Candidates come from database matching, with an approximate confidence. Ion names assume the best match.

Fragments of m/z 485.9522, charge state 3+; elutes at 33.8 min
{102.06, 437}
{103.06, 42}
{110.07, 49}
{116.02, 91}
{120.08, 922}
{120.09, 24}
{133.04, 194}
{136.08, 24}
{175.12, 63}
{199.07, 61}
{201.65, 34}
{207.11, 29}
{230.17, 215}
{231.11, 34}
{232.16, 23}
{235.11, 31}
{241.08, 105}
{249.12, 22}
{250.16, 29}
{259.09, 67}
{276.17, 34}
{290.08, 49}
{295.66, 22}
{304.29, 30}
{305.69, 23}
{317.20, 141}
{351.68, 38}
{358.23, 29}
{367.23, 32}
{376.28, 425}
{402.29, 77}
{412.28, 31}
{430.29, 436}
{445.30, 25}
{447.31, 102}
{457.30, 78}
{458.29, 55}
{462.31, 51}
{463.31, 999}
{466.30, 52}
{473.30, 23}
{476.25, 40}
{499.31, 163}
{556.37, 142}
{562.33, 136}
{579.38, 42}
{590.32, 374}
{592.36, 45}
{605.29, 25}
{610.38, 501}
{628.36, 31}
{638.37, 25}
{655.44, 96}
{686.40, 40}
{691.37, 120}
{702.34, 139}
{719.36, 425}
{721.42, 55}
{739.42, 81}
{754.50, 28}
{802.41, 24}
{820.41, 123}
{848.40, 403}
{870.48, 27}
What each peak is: [(175.12, "y1 +R"), (276.17, "y2 +T"), (476.25, "y4 +AE"), (605.29, "y5 +E"), (702.34, "y6 +P"), (351.68, "y6^2+"), (457.30, "b2 +(+229.16)-VQ"), (556.37, "b3 +V"), (655.44, "b4 +V"), (754.50, "b5 +V"), (102.06, "immonium E"), (230.17, "tag ion")]
ID: (+229.16)-VQVVVPEAETR
Assignment confidence: 90%
Formula: C61[13C]4H111N16[15N]O20
Precursor error: +3.6 ppm
Backbone bonds with an ion: 8 of 10
Species: Rattus norvegicus
Neutral mass: 1454.835 Da
Order not shown by the fragments: V1-Q2, A8-E9
Likely interfering peptide: (+229.16)-SIC(+57.02)EEFSK(+229.16), 3+, precursor 486.60. Ions: y1 376.28, b2 430.29, y2 463.31, b3 590.32, y3 610.38, b4 719.36, y4 739.42, b5 848.40

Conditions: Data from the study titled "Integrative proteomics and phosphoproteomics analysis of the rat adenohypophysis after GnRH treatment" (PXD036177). Sample: Rattus norvegicus. Conditions of this sample: material: adenohypophysis; multiplexed conditions: negative control and GnRH (gonadorelin) treated. Protein cleavage by trypsin. The mass spectrometer used was Q Exactive HF, with HCD as the fragmentation method.